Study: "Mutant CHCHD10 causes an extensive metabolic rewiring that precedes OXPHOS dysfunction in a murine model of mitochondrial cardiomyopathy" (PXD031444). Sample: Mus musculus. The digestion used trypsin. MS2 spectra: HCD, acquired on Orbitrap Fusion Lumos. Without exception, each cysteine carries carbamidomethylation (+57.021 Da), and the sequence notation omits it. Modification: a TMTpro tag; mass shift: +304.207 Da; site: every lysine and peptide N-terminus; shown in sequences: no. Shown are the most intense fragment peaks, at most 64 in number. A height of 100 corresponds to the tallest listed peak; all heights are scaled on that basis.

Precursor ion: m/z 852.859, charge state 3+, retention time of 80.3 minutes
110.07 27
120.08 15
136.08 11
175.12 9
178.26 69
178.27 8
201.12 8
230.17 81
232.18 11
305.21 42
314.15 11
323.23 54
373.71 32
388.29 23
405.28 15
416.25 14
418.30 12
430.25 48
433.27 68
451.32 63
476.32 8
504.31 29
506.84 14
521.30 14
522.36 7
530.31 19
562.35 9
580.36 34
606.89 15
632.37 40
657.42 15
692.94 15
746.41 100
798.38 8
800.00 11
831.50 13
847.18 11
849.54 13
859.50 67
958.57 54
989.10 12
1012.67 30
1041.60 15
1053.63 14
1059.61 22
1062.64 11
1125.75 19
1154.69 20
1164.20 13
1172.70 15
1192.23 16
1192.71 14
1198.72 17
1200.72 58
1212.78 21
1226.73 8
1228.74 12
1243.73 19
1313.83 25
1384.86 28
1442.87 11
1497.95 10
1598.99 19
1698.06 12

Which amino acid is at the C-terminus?
Lysine, i.e. K.

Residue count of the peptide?
Peptide length = 15 residues.

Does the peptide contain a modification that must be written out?
No modifications to list.

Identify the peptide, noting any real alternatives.
1. QAQNIVTLATSIKEK: 99%

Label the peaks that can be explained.
- b4, 746.41
- b1, 433.27
- b5, 859.50
- y1, 451.32
- b6, 958.57
- tag ion, 305.21
- b3, 632.37
- y2, 580.36
- y3, 1012.67
- b2, 504.31
- y7, 1384.86
- y6, 1313.83
- b7, 1059.61
- y5, 1212.78
- b8-H2O, 1154.69
- y4, 1125.75
- b9, 1243.73
- y9, 1598.99
- b8, 1172.70
- y7(2+), 692.94
- b7-H2O, 1041.60
- y6(2+), 657.42
- a1, 405.28
- y5(2+), 606.89
- y3(2+), 506.84
- b14(2+), 1053.63
- a5, 831.50
- y10(2+), 849.54
- y10, 1698.06
- b13(2+), 989.10
- p-NH3(3+), 847.18
- y14(2+), 1062.64
- internal AQN, 314.15
- y9(2+), 800.00
- y8, 1497.95
- y2-H2O, 562.35
- internal VT, 201.12
- a2, 476.32

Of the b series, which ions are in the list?
b1, b2, b3, b4, b5, b6, b7, b8, b9, b13 and b14.